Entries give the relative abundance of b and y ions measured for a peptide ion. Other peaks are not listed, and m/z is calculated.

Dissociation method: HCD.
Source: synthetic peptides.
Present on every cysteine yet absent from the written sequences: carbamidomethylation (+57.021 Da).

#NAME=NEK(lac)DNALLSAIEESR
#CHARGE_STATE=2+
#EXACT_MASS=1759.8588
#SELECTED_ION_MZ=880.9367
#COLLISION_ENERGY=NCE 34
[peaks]
  175.119 <20> "y(1)"
  244.093 <15> "b(2)"
  262.151 <25> "y(2)"
  391.194 <18> "y(3)"
  444.209 <36> "b(3)"
  520.236 <31> "y(4)"
  559.236 <9> "b(4)"
  633.320 <21> "y(5)"
  673.279 <2> "b(5)"
  704.357 <31> "y(6)"
  744.316 <19> "b(6)"
  791.389 <100> "y(7)"
  857.400 <5> "b(7)"
  904.473 <100> "y(8)"
  1017.557 <80> "y(9)"
  1088.595 <37> "y(10)"
  1202.638 <40> "y(11)"
  1317.664 <65> "y(12)"
  1517.781 <20> "y(13)"

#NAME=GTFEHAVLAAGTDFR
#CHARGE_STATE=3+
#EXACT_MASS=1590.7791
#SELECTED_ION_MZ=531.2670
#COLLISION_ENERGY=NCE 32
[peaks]
  159.076 <17> "b(2)"
  175.119 <41> "y(1)"
  219.111 <1> "y(3)(2+)"
  269.635 <2> "y(4)(2+)"
  322.187 <100> "y(2)"
  333.664 <1> "y(6)(2+)"
  369.182 <5> "y(7)(2+)"
  371.680 <1> "b(7)(2+)"
  428.222 <3> "b(8)(2+)"
  435.187 <1> "b(4)"
  437.214 <19> "y(3)"
  475.259 <2> "y(9)(2+)"
  499.259 <1> "b(10)(2+)"
  538.262 <13> "y(4)"
  572.246 <9> "b(5)"
  579.307 <2> "y(11)(2+)"
  595.283 <85> "y(5)"
  635.807 <4> "b(13)(2+)"
  643.283 <33> "b(6)"
  666.321 <49> "y(6)"
  717.362 <3> "y(13)(2+)"
  737.358 <39> "y(7)"
  742.352 <47> "b(7)"
  850.442 <9> "y(8)"
  855.436 <32> "b(8)"
  926.473 <23> "b(9)"
  949.510 <4> "y(9)"
  997.510 <3> "b(10)"
  1020.547 <2> "y(10)"
  1054.532 <1> "b(11)"
  1155.579 <1> "b(12)"
  1157.606 <1> "y(11)"

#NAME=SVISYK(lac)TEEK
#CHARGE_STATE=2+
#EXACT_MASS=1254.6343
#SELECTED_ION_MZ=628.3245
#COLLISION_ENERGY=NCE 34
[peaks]
  147.113 <7> "y(1)"
  187.108 <56> "b(2)"
  276.155 <8> "y(2)"
  300.192 <5> "b(3)"
  387.224 <2> "b(4)"
  405.198 <6> "y(3)"
  435.216 <5> "y(6)(2+)"
  478.732 <2> "y(7)(2+)"
  506.246 <28> "y(4)"
  535.274 <2> "y(8)(2+)"
  706.362 <26> "y(5)"
  869.425 <38> "y(6)"
  956.457 <100> "y(7)"
  1069.541 <56> "y(8)"

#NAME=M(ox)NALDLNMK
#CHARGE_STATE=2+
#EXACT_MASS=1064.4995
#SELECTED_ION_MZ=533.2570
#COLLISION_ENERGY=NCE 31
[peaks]
  147.113 <67> "y(1)"
  262.086 <77> "b(2)"
  278.153 <36> "y(2)"
  333.123 <63> "b(3)"
  392.196 <42> "y(3)"
  446.207 <1> "b(4)"
  505.280 <69> "y(4)"
  561.234 <8> "b(5)"
  620.307 <100> "y(5)"
  733.391 <98> "y(6)"
  804.428 <73> "y(7)"
  918.471 <16> "y(8)"

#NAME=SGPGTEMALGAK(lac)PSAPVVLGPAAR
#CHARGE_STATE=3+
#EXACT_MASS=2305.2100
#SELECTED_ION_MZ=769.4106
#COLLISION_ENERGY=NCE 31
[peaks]
  145.061 <1> "b(2)"
  175.119 <69> "y(1)"
  236.137 <9> "y(5)(2+)"
  242.114 <3> "b(3)"
  299.135 <1> "b(4)"
  317.193 <1> "y(3)"
  400.183 <12> "b(5)"
  414.246 <22> "y(4)"
  440.274 <16> "y(9)(2+)"
  471.267 <100> "y(5)"
  529.225 <5> "b(6)"
  567.835 <15> "y(12)(2+)"
  584.352 <27> "y(6)"
  586.784 <7> "b(12)(2+)"
  635.311 <6> "b(13)(2+)"
  660.266 <7> "b(7)"
  683.420 <26> "y(7)"
  731.303 <3> "b(8)"
  782.488 <20> "y(8)"
  788.464 <34> "y(16)(2+)"
  812.406 <3> "b(17)(2+)"
  844.387 <19> "b(9)"
  879.541 <93> "y(9)"
  889.503 <3> "y(18)(2+)"
  950.578 <15> "y(10)"
  972.445 <26> "b(11)"
  1037.610 <3> "y(11)"
  1134.663 <55> "y(12)"
  1172.562 <25> "b(12)"
  1356.646 <2> "b(14)"
  1427.683 <8> "b(15)"

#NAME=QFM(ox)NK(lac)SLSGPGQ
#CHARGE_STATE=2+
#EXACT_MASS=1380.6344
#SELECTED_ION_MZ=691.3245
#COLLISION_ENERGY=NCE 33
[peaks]
  147.076 <47> "y(1)"
  204.098 <29> "y(2)"
  276.134 <6> "b(2)"
  301.151 <100> "y(3)"
  358.172 <46> "y(4)"
  412.684 <2> "b(6)(2+)"
  423.170 <7> "b(3)"
  445.204 <21> "y(5)"
  537.213 <7> "b(4)"
  558.288 <3> "y(6)"
  618.290 <3> "b(11)(2+)"
  645.320 <3> "y(7)"
  737.329 <5> "b(5)"
  824.361 <4> "b(6)"
  937.445 <3> "b(7)"
  1024.477 <1> "b(8)"
  1081.498 <2> "b(9)"

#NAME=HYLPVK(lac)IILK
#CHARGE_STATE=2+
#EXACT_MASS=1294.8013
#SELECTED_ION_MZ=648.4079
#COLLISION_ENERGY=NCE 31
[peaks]
  147.113 <37> "y(1)"
  260.197 <20> "y(2)"
  301.130 <100> "b(2)"
  373.281 <15> "y(3)"
  405.729 <14> "b(6)(2+)"
  414.214 <24> "b(3)"
  441.805 <3> "y(7)(2+)"
  462.271 <6> "b(7)(2+)"
  486.365 <9> "y(4)"
  610.335 <2> "b(5)"
  686.481 <4> "y(5)"
  785.549 <1> "y(6)"
  810.451 <16> "b(6)"
  882.602 <47> "y(7)"
  923.535 <17> "b(7)"
  995.686 <39> "y(8)"
  1036.619 <11> "b(8)"
  1149.703 <4> "b(9)"
  1158.750 <16> "y(9)"

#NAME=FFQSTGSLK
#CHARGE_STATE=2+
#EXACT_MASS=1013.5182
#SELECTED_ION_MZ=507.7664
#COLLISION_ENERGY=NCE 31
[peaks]
  147.113 <47> "y(1)"
  260.197 <22> "y(2)"
  295.144 <30> "b(2)"
  347.229 <8> "y(3)"
  360.698 <6> "y(7)(2+)"
  404.250 <22> "y(4)"
  423.203 <7> "b(3)"
  505.298 <15> "y(5)"
  592.330 <93> "y(6)"
  720.389 <100> "y(7)"
  867.457 <38> "y(8)"

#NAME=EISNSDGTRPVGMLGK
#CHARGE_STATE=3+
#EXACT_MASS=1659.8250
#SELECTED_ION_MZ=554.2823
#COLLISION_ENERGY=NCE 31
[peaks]
  147.113 <36> "y(1)"
  204.134 <40> "y(2)"
  243.134 <18> "b(2)"
  317.218 <17> "y(3)"
  330.166 <4> "b(3)"
  351.204 <3> "y(7)(2+)"
  429.255 <4> "y(8)(2+)"
  448.259 <4> "y(4)"
  479.779 <7> "y(9)(2+)"
  505.280 <17> "y(5)"
  508.289 <43> "y(10)(2+)"
  565.803 <26> "y(11)(2+)"
  604.349 <3> "y(6)"
  609.319 <54> "y(12)(2+)"
  666.340 <32> "y(13)(2+)"
  701.401 <9> "y(7)"
  709.856 <100> "y(14)(2+)"
  766.398 <4> "y(15)(2+)"
  857.503 <3> "y(8)"
  958.550 <1> "y(9)"
  1015.572 <3> "y(10)"
  1130.599 <2> "y(11)"
  1217.631 <1> "y(12)"

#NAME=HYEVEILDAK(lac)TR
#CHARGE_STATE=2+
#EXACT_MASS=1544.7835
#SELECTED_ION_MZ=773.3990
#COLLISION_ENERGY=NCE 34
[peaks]
  175.119 <15> "y(1)"
  276.167 <3> "y(2)"
  301.130 <78> "b(2)"
  430.172 <20> "b(3)"
  476.283 <3> "y(3)"
  529.241 <12> "b(4)"
  547.320 <52> "y(4)"
  658.283 <13> "b(5)"
  662.347 <14> "y(5)"
  771.367 <9> "b(6)"
  775.431 <27> "y(6)"
  884.451 <1> "b(7)"
  888.515 <29> "y(7)"
  999.478 <5> "b(8)"
  1017.557 <43> "y(8)"
  1116.626 <44> "y(9)"
  1245.668 <100> "y(10)"
  1408.732 <65> "y(11)"

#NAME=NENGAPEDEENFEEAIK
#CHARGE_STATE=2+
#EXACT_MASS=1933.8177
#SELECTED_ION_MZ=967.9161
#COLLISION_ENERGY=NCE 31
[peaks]
  147.113 <15> "y(1)"
  244.093 <53> "b(2)"
  260.197 <7> "y(2)"
  331.234 <9> "y(3)"
  358.136 <12> "b(3)"
  415.157 <39> "b(4)"
  460.277 <8> "y(4)"
  486.194 <23> "b(5)"
  589.319 <10> "y(5)"
  725.323 <40> "y(12)(2+)"
  736.388 <10> "y(6)"
  760.841 <2> "y(13)(2+)"
  850.430 <11> "y(7)"
  979.473 <7> "y(8)"
  1108.516 <10> "y(9)"
  1223.543 <15> "y(10)"
  1352.585 <6> "y(11)"
  1449.638 <100> "y(12)"
  1520.675 <6> "y(13)"
  1577.697 <6> "y(14)"
  1691.740 <3> "y(15)"